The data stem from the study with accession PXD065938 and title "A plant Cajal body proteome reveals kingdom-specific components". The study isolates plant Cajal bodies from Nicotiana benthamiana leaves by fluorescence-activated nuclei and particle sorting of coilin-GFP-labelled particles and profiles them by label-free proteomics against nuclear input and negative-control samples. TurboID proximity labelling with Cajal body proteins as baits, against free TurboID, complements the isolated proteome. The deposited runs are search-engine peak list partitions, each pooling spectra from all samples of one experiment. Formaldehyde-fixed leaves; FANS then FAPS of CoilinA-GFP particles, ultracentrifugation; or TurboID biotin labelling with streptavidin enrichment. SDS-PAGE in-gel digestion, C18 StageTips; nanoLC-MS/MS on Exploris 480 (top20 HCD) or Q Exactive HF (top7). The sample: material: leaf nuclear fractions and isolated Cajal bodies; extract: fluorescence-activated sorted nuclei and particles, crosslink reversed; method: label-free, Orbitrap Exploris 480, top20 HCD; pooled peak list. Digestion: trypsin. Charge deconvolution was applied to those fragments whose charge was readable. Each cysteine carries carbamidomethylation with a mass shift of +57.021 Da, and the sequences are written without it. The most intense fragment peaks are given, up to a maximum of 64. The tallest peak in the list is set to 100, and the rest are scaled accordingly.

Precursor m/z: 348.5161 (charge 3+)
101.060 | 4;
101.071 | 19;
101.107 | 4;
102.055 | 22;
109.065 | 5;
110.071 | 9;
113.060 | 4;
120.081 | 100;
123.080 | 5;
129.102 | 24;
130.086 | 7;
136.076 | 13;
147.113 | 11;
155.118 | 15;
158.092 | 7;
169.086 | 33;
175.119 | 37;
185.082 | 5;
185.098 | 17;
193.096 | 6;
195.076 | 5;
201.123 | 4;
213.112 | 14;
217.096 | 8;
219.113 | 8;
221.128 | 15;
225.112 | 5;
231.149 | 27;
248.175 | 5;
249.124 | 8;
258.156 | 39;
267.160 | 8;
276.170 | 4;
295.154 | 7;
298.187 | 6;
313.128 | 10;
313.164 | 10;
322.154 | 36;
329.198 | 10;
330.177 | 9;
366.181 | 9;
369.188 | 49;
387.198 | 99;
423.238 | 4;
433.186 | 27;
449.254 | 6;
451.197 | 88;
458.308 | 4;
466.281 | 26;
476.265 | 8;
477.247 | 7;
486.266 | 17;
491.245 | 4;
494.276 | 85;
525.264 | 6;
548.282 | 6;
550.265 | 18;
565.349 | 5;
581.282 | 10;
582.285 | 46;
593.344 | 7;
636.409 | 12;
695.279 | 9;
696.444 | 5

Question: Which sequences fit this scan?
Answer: KFAFVEM(+15.99)R
Est. probability: 99%

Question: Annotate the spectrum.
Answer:
ion	m/z
F immonium	120.081
y3-CH4SO	387.198
y3	451.197
b4	494.276
y2-CH4SO	258.156
y1	175.119
y2	322.154
y3-H2O	433.186
a4	466.281
E immonium	102.055
y4	550.265
y4-CH4SO	486.266
b3-H2O	329.198
internal FAF	366.181
internal FA	219.113
b4-H2O	476.265
y3-H2O++	217.096
y1-NH3	158.092
b5	593.344
b4-NH3	477.247
a2	248.175
a5	565.349
a1	101.107
b2	276.170

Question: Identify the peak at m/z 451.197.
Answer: Peak at m/z 451.197, assigned y3: the last 3 residues (EMR), charge 1+.

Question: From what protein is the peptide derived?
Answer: Splicing factor U2af large subunit A-like isoform X4 (LOC104249367, A0A1U7YLU1, Nicotiana sylvestris), residues 345 to 352; it is shared, with other genes numbering 11.

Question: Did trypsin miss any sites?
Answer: Missed sites: 1, after K1.

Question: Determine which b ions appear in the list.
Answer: b2, b4 and b5.